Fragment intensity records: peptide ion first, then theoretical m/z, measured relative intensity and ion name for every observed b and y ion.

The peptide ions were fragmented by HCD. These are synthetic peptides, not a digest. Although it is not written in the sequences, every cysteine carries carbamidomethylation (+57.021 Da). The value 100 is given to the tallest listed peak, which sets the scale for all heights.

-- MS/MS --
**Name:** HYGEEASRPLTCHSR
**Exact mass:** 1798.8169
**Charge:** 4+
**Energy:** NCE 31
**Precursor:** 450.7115
175.119(37) y1+
200.109(38) y3++
262.151(67) y2+
280.124(9) y4++
301.130(70) b2+
330.648(13) y5++
395.537(21) y10+++
399.210(97) y3+
435.716(26) y7++
438.551(10) y11+++
465.707(23) b8++
487.194(47) b4+
500.572(21) y13+++
554.927(19) y14+++
557.283(82) y9++
559.241(44) y4+
570.775(62) b10++
592.801(100) y10++
616.236(33) b5+
621.299(42) b11++
657.323(87) y11++
660.288(14) y5+
701.314(27) b12++
721.844(34) y12++
750.355(96) y13++
870.425(13) y7+

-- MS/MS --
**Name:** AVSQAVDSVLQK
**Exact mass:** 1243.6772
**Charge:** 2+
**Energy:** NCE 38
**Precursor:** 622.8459
147.113(38) y1+
171.113(100) b2+
258.145(62) b3+
275.171(45) y2+
386.203(13) b4+
388.255(69) y3+
457.241(11) b5+
487.324(13) y4+
574.356(39) y5+
689.383(53) y6+
788.451(42) y7+
859.488(56) y8+
970.520(13) b10+
1074.579(18) y10+

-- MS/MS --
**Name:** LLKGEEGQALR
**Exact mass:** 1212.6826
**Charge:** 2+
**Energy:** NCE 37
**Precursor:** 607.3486
175.119(11) y1+
227.175(3) b2+
271.171(2) b5++
288.203(2) y2+
359.240(3) y3+
412.292(2) b4+
487.299(2) y4+
494.265(39) y9++
541.334(1) b5+
544.320(20) y5+
550.807(4) y10++
670.377(1) b6+
673.363(19) y6+
802.405(12) y7+
859.427(100) y8+
987.522(35) y9+
1100.606(2) y10+

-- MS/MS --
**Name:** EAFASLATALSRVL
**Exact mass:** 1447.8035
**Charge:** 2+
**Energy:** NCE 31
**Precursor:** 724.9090
132.102(21) y1+
201.087(27) b2+
348.155(22) b3+
419.193(13) b4+
474.303(14) y4+
506.225(6) b5+
587.388(12) y5+
658.425(20) y6+
759.472(55) y7+
830.509(100) y8+
943.594(31) y9+
1030.625(44) y10+
1101.663(21) y11+

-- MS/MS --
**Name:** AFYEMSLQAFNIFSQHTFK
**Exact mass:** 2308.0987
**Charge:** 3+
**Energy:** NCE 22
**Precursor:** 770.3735
147.113(1) y1+
219.113(19) b2+
382.176(7) b3+
511.219(8) b4+
634.825(2) y10++
642.259(3) b5+
670.343(5) y11++
734.373(12) y12++
790.915(13) y13++
834.431(36) y14++
894.447(2) y7+
899.951(50) y15++
964.472(46) y16++
1046.004(100) y17++
1121.574(2) y9+

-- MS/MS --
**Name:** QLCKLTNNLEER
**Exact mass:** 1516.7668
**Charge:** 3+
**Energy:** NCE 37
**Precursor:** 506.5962
175.119(76) y1+
242.150(6) b2+
304.162(96) y2+
433.204(100) y3+
438.215(3) y7++
530.276(3) b4+
546.288(59) y4+
558.804(6) y9++
638.819(4) y10++
660.331(43) y5+
774.374(32) y6+
875.422(39) y7+
972.493(4) b8+
988.506(29) y8+
1116.601(5) y9+

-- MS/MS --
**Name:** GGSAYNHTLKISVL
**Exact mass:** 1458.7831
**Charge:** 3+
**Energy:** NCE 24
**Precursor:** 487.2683
115.050(18) b2+
132.102(55) y1+
202.082(16) b3+
231.170(5) y2+
273.119(4) b4+
318.202(3) y3+
431.286(2) y4+
455.790(8) y8++
512.811(16) y9++
559.381(4) y5+
594.343(100) y10++
615.317(5) b12++
629.861(63) y11++
664.852(19) b13++
672.465(6) y6+
673.377(54) y12++
701.888(2) y13++
773.513(6) y7+
901.416(4) b9+
910.572(2) y8+

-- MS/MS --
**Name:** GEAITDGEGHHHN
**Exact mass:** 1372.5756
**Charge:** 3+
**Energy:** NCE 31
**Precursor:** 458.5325
133.061(8) y1+
187.071(100) b2+
258.108(34) b3+
270.120(22) y2+
301.133(7) y5++
394.165(42) y7++
407.179(24) y3+
451.679(22) y8++
502.202(94) y9++
544.237(5) y4+
558.745(20) y10++
594.263(28) y11++
601.259(20) y5+
730.302(5) y6+
787.323(29) y7+
902.350(23) y8+
1003.398(35) y9+

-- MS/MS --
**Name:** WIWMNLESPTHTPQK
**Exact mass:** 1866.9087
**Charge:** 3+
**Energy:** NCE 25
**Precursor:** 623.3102
147.113(5) y1+
300.171(13) b2+
372.224(3) y3+
404.719(2) y7++
448.235(3) y8++
626.320(13) y11++
691.840(18) y12++
784.880(100) y13++
808.431(7) y7+
841.422(14) y14++
895.463(8) y8+
1024.506(5) y9+
1251.633(3) y11+

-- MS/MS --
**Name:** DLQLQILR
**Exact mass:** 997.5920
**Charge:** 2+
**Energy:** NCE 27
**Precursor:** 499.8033
175.119(22) y1+
229.118(48) b2+
265.176(2) y4++
288.203(28) y2+
321.719(1) y5++
357.177(44) b3+
385.748(14) y6++
401.287(32) y3+
442.290(3) y7++
470.261(9) b4+
529.346(65) y4+
598.320(3) b5+
642.430(100) y5+
711.404(2) b6+
770.488(67) y6+
824.488(1) b7+

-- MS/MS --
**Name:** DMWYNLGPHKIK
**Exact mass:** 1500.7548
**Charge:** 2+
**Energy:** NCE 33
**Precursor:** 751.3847
147.113(44) y1+
247.075(32) b2+
260.197(27) y2+
388.292(25) y3+
433.154(59) b3+
525.351(9) y4+
535.311(10) y9++
622.404(36) y5+
628.351(22) y10++
679.425(89) y6+
792.509(27) y7+
906.552(100) y8+
1255.695(29) y10+

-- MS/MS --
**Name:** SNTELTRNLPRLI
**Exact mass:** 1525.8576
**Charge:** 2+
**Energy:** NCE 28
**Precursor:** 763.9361
202.082(12) b2+
303.130(9) b3+
432.173(7) b4+
498.340(45) y4+
548.353(42) y9++
611.424(17) y5+
641.847(100) b11++
663.399(12) y11++
698.389(27) b12++
725.467(22) y6+
802.405(12) b7+
916.448(7) b8+
1029.532(39) b9+

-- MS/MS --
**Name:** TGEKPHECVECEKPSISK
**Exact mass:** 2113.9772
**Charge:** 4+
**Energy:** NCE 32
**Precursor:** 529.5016
147.113(31) y1+
159.076(27) b2+
234.145(29) y2+
266.160(17) y5++
288.119(8) b3+
325.666(16) b6++
330.208(7) y6++
347.229(4) y3+
390.188(13) b7++
434.261(6) y4+
470.203(11) b8++
474.745(14) y8++
519.737(10) b9++
531.314(100) y5+
539.266(10) y9++
567.264(20) y14+++
584.259(36) b10++
588.800(8) y10++
590.259(12) b15+++
609.962(24) y15+++
627.954(7) b16+++
650.326(17) b6+
652.977(23) y16+++
659.409(6) y6+
664.274(20) b11++
668.815(16) y11++
671.984(96) y17+++
728.795(23) b12++
733.337(16) y12++
792.843(9) b13++
850.393(35) y14++
1077.525(5) y9+